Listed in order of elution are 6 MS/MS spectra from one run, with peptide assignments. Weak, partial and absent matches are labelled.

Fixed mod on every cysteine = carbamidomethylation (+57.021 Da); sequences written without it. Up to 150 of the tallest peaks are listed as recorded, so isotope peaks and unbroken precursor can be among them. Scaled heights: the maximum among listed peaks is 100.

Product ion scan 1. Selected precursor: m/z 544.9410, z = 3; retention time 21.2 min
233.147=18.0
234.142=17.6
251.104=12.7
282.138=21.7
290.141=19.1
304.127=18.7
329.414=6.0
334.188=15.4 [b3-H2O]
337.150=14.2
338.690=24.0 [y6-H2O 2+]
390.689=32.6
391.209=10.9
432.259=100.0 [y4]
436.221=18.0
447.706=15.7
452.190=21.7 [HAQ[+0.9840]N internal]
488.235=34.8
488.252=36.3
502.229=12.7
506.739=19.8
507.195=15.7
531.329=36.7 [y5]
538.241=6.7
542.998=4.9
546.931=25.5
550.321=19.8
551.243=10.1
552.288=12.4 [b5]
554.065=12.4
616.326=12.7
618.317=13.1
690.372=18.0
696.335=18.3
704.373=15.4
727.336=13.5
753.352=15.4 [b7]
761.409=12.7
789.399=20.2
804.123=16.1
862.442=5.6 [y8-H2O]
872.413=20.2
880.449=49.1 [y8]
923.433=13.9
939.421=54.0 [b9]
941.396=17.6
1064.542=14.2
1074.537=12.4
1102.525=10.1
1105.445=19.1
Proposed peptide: ITHAQ[+0.9840]NSADYVSIGR
How sure: 55%
Not ruled out: ITHAQN[+0.9840]SADYVSIGR 20%
The peaks do not settle the modification site.

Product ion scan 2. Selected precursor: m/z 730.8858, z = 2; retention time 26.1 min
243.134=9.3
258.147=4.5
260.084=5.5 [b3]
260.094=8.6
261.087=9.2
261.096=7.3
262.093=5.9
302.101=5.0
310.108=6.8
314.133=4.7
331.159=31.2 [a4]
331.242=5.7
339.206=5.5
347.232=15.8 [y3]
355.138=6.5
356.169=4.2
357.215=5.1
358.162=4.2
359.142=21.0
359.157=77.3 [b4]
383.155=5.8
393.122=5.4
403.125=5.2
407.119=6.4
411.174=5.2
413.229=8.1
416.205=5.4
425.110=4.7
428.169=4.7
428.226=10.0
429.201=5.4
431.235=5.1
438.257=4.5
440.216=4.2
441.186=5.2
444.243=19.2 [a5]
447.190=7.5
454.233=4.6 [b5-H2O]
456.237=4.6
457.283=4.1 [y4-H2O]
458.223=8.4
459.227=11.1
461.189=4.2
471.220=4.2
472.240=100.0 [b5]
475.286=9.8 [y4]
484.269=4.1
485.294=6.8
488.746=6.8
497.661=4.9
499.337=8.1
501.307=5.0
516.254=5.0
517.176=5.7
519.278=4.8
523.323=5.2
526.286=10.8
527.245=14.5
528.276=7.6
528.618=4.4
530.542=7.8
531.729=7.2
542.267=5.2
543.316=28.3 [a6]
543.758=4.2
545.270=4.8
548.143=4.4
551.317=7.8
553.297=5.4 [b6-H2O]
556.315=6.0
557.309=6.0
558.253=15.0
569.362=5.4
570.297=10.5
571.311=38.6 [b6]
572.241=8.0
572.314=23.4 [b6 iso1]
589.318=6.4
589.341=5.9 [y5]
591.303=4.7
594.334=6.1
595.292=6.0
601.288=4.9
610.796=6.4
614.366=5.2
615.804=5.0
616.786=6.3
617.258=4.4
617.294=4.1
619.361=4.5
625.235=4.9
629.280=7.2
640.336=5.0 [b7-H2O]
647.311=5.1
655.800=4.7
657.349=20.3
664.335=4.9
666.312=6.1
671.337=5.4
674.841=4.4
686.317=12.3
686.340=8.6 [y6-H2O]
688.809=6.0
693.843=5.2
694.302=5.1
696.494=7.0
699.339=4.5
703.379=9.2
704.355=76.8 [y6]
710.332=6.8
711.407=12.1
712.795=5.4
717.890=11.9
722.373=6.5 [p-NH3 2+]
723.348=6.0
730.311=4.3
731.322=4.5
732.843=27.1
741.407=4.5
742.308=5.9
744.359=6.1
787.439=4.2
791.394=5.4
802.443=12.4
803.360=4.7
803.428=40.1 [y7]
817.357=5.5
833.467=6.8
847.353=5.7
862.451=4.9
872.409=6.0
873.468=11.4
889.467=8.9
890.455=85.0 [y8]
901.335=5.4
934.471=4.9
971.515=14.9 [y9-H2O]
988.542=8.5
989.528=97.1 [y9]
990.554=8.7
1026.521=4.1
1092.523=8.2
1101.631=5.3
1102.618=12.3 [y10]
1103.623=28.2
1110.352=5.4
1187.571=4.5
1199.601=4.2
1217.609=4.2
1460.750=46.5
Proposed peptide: SGDVIVSVN[+0.9840]NQTVK
How sure: 75%
Not ruled out: SGDVIVSVNN[+0.9840]QTVK 20%
The peaks do not settle the modification site.

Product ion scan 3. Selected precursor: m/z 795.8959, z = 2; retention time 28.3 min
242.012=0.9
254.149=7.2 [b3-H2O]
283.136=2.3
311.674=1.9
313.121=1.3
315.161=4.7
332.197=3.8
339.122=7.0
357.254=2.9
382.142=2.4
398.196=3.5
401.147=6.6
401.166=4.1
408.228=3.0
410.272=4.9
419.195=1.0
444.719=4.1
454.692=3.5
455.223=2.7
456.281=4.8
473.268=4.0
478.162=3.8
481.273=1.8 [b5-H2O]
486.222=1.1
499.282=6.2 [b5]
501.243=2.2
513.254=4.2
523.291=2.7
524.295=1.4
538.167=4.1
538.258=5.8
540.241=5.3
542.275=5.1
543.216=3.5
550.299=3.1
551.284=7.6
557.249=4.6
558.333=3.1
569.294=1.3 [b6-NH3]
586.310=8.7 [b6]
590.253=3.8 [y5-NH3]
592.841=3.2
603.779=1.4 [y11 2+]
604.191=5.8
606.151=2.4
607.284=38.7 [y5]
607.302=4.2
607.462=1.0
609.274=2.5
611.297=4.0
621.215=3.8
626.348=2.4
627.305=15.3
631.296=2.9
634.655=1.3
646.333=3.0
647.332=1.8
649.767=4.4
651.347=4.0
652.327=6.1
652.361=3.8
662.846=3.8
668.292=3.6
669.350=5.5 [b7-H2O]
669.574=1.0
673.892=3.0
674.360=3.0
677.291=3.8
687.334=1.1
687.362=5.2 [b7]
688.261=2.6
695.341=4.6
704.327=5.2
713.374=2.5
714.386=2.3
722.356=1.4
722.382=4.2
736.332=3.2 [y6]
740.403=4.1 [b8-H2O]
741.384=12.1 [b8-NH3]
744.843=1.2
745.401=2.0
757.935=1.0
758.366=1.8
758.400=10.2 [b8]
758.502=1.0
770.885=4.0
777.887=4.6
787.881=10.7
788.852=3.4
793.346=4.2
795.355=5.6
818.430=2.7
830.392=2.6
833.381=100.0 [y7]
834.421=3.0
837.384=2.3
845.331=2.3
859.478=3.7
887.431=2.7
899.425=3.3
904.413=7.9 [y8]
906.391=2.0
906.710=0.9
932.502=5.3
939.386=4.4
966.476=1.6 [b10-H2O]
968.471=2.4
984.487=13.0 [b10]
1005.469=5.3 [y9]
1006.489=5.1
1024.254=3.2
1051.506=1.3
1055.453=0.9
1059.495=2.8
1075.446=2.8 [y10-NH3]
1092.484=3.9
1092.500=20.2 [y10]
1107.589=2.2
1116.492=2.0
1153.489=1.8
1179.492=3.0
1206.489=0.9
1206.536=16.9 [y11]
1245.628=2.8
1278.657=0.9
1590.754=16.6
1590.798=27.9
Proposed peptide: AISLNSTAPEPYN[+0.9840]GR
How sure: 85%
Not ruled out: nothing close
Formula: C68H107N19O25; Intensity explained: 41%; Bond coverage: 7 of 14; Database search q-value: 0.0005; Order not fixed by the main ion series: A1-L4, P11-R15

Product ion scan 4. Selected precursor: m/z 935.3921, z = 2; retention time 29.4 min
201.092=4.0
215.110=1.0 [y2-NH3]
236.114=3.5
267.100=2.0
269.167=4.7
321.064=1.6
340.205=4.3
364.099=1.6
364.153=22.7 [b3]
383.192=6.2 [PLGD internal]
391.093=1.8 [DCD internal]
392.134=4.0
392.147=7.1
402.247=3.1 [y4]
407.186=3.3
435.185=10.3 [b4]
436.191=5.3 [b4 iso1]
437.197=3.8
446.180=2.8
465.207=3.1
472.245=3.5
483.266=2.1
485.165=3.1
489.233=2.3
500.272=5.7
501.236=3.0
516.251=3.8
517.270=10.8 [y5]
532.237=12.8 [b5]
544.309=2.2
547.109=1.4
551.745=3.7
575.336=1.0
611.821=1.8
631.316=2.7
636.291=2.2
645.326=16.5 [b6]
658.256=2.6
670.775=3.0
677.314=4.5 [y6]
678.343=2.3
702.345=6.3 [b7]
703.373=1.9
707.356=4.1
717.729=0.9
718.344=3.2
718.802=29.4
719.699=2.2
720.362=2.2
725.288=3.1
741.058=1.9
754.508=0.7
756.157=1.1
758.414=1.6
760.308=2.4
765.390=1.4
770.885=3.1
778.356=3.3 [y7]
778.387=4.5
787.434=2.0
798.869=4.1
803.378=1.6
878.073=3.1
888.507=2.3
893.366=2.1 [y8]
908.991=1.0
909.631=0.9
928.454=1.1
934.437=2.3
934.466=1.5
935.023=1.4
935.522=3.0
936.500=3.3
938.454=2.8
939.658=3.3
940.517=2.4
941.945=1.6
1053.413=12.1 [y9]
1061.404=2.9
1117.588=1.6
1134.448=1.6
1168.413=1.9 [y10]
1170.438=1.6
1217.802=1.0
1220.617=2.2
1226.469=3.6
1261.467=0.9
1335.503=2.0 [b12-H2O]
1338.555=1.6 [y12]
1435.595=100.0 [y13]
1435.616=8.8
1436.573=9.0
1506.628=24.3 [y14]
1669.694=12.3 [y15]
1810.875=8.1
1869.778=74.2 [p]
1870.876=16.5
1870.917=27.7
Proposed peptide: AEYAPLGDCDTCN[+0.9840]GLGR
How sure: 99%
Not ruled out: nothing close
Formula: C75H116N22O30S2; Intensity explained: 55%; Bond coverage: 12 of 16; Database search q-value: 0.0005; Order not fixed by the main ion series: A1-E2, G14-R17

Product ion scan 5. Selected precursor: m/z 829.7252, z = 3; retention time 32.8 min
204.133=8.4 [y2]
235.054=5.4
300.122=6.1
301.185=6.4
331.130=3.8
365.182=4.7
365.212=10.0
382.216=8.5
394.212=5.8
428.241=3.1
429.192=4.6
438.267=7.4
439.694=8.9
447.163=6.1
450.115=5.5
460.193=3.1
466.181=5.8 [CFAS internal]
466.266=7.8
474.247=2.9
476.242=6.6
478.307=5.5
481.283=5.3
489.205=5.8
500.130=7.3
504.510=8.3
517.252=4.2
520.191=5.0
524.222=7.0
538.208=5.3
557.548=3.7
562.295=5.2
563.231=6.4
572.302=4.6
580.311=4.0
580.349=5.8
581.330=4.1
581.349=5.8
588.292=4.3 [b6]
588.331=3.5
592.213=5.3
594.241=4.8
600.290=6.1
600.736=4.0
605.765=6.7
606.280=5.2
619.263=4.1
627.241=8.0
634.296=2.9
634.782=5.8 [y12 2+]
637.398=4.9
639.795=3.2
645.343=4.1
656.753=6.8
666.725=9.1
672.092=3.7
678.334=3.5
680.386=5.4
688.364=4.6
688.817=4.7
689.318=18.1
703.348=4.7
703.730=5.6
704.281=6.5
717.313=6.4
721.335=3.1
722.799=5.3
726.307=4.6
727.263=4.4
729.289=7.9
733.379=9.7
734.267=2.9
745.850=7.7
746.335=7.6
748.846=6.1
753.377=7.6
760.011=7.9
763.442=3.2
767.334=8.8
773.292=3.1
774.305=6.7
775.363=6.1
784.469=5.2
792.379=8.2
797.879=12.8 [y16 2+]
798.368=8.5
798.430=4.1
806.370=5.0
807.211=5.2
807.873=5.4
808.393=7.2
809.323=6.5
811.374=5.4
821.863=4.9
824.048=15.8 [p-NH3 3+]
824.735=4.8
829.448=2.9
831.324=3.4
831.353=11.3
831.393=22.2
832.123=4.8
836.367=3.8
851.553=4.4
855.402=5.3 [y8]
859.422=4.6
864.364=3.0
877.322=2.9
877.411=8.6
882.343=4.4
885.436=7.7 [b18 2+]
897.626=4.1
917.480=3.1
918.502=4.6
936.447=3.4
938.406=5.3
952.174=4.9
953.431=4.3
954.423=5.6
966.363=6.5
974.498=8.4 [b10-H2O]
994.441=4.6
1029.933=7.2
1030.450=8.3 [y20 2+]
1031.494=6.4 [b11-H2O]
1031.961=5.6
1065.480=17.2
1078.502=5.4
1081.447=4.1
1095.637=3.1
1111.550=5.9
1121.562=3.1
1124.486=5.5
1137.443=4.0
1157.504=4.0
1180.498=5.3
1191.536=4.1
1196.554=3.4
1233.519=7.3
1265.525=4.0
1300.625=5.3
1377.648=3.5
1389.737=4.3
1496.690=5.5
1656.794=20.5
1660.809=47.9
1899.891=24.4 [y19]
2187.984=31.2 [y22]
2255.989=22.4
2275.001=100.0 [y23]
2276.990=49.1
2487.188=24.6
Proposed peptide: LVSGACFASVGAVSNPDHGN[+0.9840]INDGK
How sure: 15%
Not ruled out: LVSGACFASVGAVSNPDHGNIN[+0.9840]DGK 10%
The peaks do not settle the modification site.

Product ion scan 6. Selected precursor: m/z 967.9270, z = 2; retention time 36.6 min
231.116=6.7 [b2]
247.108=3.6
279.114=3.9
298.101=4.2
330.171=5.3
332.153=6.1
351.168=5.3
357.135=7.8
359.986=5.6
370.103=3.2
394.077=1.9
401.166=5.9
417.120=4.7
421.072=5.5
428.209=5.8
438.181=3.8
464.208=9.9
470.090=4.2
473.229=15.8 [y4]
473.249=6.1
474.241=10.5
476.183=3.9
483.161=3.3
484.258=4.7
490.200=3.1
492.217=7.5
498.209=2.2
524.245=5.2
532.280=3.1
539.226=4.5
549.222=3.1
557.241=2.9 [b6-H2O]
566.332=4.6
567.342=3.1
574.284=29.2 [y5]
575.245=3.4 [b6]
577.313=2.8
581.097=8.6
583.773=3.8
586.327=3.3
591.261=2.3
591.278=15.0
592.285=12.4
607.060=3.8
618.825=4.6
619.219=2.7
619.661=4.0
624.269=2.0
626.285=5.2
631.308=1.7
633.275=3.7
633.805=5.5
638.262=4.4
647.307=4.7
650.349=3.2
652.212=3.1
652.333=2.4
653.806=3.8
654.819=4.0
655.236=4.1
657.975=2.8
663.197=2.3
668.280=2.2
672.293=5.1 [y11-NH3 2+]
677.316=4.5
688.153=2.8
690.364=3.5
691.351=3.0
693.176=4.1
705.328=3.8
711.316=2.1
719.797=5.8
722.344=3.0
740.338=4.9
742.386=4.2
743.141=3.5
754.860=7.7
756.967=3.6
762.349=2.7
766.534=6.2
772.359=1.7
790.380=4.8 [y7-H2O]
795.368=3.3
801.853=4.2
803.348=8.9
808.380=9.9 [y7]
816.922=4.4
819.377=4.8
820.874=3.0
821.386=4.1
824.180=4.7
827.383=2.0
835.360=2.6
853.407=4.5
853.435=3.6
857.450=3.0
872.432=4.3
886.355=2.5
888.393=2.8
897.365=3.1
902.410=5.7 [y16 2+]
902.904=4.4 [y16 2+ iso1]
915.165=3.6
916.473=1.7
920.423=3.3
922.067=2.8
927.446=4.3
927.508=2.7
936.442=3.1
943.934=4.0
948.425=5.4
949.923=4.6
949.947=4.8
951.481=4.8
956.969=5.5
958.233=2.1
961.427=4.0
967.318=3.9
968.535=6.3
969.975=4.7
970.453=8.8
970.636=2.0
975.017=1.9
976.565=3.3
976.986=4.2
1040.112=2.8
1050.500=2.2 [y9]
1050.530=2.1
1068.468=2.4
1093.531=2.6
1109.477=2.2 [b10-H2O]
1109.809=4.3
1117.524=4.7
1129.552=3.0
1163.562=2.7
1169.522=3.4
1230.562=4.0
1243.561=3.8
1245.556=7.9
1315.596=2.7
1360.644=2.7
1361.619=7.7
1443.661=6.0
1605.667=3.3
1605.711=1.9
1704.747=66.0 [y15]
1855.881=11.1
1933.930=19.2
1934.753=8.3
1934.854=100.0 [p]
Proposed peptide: MVTN[+0.9840]GAYM[+15.9949]LESFTPNDK
How sure: 25%
Not ruled out: nothing close

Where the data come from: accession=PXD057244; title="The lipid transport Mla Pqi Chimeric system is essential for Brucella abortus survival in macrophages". Taxonomy: Brucella abortus. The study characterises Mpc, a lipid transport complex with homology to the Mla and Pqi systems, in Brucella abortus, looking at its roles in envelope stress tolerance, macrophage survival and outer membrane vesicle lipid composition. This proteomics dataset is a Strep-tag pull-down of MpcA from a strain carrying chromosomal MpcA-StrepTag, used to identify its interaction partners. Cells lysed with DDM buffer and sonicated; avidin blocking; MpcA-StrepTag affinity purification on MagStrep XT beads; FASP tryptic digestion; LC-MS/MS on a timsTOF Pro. Sample conditions: material: cell lysate; extract: Strep-tag affinity pull-down of MpcA (MagStrep XT beads). Digest: trypsin. The data come from timsTOF Pro.